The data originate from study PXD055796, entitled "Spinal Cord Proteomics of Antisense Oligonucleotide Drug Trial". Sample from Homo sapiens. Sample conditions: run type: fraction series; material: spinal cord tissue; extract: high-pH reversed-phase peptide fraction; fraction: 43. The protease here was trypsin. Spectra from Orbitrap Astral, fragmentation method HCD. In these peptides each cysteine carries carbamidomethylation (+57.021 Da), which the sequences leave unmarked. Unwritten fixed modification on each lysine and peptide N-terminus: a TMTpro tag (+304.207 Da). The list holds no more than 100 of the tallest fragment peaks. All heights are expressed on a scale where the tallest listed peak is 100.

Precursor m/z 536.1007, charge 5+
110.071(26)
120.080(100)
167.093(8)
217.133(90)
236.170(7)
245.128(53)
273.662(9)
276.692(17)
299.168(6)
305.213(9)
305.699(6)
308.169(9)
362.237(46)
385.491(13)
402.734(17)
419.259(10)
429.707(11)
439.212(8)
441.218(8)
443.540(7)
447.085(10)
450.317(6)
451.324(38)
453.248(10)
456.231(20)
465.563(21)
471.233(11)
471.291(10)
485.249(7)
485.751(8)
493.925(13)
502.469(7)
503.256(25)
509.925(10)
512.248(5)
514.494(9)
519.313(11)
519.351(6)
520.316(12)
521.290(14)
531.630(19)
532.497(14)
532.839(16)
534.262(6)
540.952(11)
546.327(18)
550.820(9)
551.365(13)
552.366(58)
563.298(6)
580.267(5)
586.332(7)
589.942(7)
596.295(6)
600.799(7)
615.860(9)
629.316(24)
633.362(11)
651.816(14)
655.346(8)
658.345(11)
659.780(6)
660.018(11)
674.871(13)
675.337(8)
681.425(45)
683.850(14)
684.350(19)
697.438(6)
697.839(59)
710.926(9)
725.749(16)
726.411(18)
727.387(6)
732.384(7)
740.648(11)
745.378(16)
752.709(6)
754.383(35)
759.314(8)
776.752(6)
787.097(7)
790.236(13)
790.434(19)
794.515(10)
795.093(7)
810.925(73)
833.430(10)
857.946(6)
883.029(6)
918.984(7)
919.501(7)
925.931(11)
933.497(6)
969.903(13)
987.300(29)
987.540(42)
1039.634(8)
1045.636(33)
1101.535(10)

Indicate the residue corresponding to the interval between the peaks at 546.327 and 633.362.
The gap is 87.035, which matches serine (S), residue mass 87.032.

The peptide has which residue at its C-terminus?
Lysine, K.

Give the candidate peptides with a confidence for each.
GPSSEAMHVGHLIPFIFTK
Probability: 0.99

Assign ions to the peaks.
110.071 -> imm(H), 120.080 -> imm(F), 217.133 -> int(PF-CO), 245.128 -> int(PF), 276.692 -> y2++, 305.213 -> whole tag, 308.169 -> int(GHL), 362.237 -> b1, 439.212 -> int(AMHV), 451.324 -> y1, 465.563 -> b11+++, 471.291 -> y5-H2O++, 503.256 -> b12+++, 520.316 -> y6-NH3++, 532.497 -> precursor-H2O^5, 540.952 -> b13+++, 546.327 -> b3, 552.366 -> y2, 600.799 -> b9++, 629.316 -> b10++, 633.362 -> b4, 660.018 -> b16+++, 681.425 -> y3-H2O, 697.839 -> b11++, 745.378 -> b12-H2O++, 754.383 -> b12++, 794.515 -> y4-H2O, 810.925 -> b13++, 833.430 -> b6, 1039.634 -> y6-NH3, 1101.535 -> b8

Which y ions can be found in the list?
y1 and y2.

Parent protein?
Tryptophan--tRNA ligase, cytoplasmic (WARS1, P23381), residues 163 to 181.